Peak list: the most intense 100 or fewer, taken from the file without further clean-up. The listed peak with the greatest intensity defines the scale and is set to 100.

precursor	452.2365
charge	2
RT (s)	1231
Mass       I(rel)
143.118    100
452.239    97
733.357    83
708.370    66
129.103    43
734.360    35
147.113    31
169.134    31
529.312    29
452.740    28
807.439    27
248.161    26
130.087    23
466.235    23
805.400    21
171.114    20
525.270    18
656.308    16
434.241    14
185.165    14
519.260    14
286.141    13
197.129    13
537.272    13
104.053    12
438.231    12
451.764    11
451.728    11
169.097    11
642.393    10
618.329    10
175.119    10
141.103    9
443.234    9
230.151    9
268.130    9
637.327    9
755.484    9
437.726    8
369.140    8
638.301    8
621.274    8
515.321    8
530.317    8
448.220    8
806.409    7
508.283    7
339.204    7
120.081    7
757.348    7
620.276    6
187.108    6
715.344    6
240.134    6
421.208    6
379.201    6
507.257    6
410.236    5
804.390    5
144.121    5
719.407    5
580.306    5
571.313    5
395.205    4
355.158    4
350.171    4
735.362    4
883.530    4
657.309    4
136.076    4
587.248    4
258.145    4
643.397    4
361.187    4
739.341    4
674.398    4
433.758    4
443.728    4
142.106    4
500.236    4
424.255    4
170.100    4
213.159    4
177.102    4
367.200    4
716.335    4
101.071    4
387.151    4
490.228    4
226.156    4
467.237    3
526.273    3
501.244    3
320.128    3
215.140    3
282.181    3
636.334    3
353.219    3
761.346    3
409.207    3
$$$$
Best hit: GLD(-18.01)VASMTK [weak, 60%] or GLDVAS(-18.01)MTK [very weak, 5%]
Marked peaks for the first candidate: 143.118 -> a2; 452.239 -> parent(2+); 733.357 -> y7; 129.103 -> y1-18; 734.360 -> y7 isotope; 147.113 -> y1; 452.740 -> parent(2+) isotope; 248.161 -> y2; 130.087 -> y1-17; 466.235 -> y4; 171.114 -> b2; 525.270 -> b6; 656.308 -> b7; 519.260 -> y5-18; 537.272 -> y5; 104.053 -> immonium M; 438.231 -> b5; 618.329 -> y6-18; 443.234 -> parent-18(2+); 230.151 -> y2-18; 268.130 -> b3; 638.301 -> b7-18; 448.220 -> y4-18; 339.204 -> a4; 757.348 -> b8; 715.344 -> y7-18; 240.134 -> a3; 379.201 -> y3; 507.257 -> b6-18; 144.121 -> a2 isotope; 735.362 -> y7 2nd isotope; 657.309 -> b7 isotope; 258.145 -> int VAS; 361.187 -> y3-18; 739.341 -> b8-18; 443.728 -> parent-17(2+); 367.200 -> b4; 716.335 -> y7-17; 467.237 -> y4 isotope; 526.273 -> b6 isotope; 320.128 -> int SMT; 636.334 -> y6

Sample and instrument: Species of origin: Desulfofundulus sp. TPOSR. The sample: strain: TPOSR (DSM 110707); genome: GCF_011393055.1; material: cells; treatment: lactate (20 mM) as electron donor; time: mid-exponential phase. Proteins were subjected to digestion with trypsin. Fragment spectra were generated by HCD and measured on Orbitrap Exploris 480.